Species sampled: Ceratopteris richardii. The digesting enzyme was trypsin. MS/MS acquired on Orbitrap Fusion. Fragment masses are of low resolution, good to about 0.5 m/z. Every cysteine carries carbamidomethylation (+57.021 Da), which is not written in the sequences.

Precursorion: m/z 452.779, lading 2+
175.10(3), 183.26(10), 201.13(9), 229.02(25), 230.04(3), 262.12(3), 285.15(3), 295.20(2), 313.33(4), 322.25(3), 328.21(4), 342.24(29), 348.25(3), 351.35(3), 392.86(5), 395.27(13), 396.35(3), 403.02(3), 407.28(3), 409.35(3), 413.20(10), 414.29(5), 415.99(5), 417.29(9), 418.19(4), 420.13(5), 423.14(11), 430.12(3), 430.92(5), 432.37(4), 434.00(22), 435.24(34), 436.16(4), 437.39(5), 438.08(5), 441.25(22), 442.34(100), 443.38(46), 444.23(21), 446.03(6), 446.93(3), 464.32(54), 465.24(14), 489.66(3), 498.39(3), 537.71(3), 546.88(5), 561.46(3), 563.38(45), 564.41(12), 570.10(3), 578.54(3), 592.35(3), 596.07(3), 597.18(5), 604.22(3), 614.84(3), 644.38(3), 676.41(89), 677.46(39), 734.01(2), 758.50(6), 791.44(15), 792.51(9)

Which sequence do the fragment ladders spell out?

Given a precursor m/z of 452.779 and a charge of 2+, the neutral mass equals 903.543 Da.

y ions read from the C-terminal end; the starting point is water plus a proton (19.018):
y ion 407.28: +388.26 = residues left unassigned
y ion 464.32: +57.04 = G
y ion 563.38: +99.06 = V
y ion 676.41: +113.03 = L/I
y ion 791.44: +115.03 = D
From: last y ion; to: whole peptide (MH+); difference: 113.11 = L/I

Stepping through the b ions from the N-terminus, beginning from a proton (1.007):
b2 229.02: +228.01 = possibly D + L/I, or E + V, or M + P, or N + N
b3 342.24: +113.22 = L/I
b4 441.25: +99.01 = V
b5 498.39: +57.14 = G
b7 758.50: +260.11 = possibly E + M, or F + L/I, or L/I + M(+15.99), or P + Y
MH+ minus water minus the last b ion: 128.04 = K/Q

Result: LDLVG{260.11}(K/Q), incomplete where a mass is shown. L is written for L/I.

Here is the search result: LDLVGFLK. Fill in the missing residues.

Gap 260.11 -> FL (260.152)
Calculated mass 903.543 Da; observed 903.543 Da.

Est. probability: 99%
Labelled peaks: a2 (201.13); b2 (229.02); b3 (342.24); y3 (407.28); b4 (441.25); y4 (464.32); y4 iso1 (465.24); b5 (498.39); y5 (563.38); y5 iso1 (564.41); y6 (676.41); y6 iso1 (677.46); b7 (758.50); y7 (791.44); y7 iso1 (792.51)